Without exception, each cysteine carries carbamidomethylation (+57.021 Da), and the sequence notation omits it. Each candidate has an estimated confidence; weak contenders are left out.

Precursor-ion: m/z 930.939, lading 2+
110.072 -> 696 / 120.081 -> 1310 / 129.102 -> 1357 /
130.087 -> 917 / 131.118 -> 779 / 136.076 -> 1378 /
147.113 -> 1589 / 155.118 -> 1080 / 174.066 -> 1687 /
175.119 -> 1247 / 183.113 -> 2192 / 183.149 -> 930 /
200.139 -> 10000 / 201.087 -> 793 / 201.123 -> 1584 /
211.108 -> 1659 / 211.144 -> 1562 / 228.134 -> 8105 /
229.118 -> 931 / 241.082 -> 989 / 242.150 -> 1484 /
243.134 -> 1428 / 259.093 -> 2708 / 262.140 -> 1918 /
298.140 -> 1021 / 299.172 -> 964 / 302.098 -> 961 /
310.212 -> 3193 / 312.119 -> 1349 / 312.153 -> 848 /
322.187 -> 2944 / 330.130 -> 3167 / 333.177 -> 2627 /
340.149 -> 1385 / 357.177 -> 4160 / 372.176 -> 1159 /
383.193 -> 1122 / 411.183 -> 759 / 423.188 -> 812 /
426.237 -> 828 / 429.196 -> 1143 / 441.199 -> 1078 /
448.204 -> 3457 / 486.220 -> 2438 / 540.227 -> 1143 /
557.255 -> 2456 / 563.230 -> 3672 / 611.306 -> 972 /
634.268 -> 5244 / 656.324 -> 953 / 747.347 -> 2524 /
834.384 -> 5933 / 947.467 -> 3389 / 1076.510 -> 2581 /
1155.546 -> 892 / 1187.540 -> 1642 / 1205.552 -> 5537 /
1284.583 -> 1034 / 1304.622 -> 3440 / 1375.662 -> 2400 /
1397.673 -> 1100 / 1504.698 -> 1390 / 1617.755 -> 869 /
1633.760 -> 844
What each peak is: y1-H2O 129.10 | y1-NH3 130.09 | y1 147.11 | LS-H2O internal 183.11 | a2 200.14 | EA internal 201.09 | LS internal 201.12 | b2-NH3 211.11 | b2 228.13 | VE internal 229.12 | EE-H2O internal 241.08 | LE internal 243.13 | EE internal 259.09 | y2 262.14 | ADD internal 302.10 | EEA-H2O internal 312.12 | EEA internal 330.13 | y3 333.18 | b3-NH3 340.15 | b3 357.18 | LEE internal 372.18 | EEAV internal 429.20 | y4 448.20 | b4 486.22 | b5-NH3 540.23 | b5 557.26 | y5 563.23 | y6 634.27 | b6 656.32 | y7 747.35 | y8 834.38 | y9 947.47 | y10 1076.51 | y11-H2O 1187.54 | y11 1205.55 | y12 1304.62 | y13 1375.66 | y14 1504.70
Ranked matches:
1. NLEEAVEELSLADDADK: 99%
Modifications: none | Chemical formula: C77H125N19O34 | Calculated mass: 1859.8636 Da | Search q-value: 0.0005 | Protein's organism: Spodoptera frugiperda | Observed mass: 1859.863 Da

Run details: Organisms in this study: Spodoptera frugiperda and Trichoplusia ni. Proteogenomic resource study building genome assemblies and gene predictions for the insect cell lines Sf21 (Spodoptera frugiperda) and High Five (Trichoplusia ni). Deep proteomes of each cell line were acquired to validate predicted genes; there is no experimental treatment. Sample conditions: strain: Sf21; material: cells; extract: tryptic peptides, high pH reversed-phase prefractionated; method: MaxQuant Andromeda peak list, HCD FTMS. Digestion: trypsin. Fragment m/z values are singly charged equivalents where a charge could be assigned, and as recorded otherwise.